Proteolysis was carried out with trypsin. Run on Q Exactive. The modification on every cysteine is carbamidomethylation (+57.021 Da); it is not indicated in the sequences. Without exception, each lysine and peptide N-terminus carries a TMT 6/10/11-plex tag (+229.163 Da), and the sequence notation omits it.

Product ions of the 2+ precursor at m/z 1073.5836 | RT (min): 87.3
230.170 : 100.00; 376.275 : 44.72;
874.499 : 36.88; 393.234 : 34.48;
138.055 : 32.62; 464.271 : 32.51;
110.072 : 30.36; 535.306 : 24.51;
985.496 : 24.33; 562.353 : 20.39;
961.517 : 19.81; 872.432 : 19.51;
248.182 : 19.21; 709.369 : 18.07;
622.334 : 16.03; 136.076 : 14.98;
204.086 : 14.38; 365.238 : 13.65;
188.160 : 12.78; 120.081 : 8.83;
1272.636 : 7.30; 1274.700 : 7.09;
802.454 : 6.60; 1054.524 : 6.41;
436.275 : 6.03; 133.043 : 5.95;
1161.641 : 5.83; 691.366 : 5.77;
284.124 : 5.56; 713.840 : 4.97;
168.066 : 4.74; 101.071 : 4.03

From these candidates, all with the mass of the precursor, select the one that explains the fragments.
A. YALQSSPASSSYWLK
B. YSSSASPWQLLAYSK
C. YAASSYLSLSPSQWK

YAASSYLSLSPSQWK, labeled C. Matched fragment ions of the b and y series: 3 for A, 2 for B and 11 for C.

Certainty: very strong
Interpreted peaks:
intact tag	230.17
y1	376.28
y5	874.50
b1	393.23
b2	464.27
b3	535.31
y2	562.35
y6	961.52
b6	872.43
b5	709.37
b4	622.33
immonium Y	136.08
a1	365.24
b8-H2O	1054.52
a2	436.28
y8	1161.64
b5-H2O	691.37
immonium Q	101.07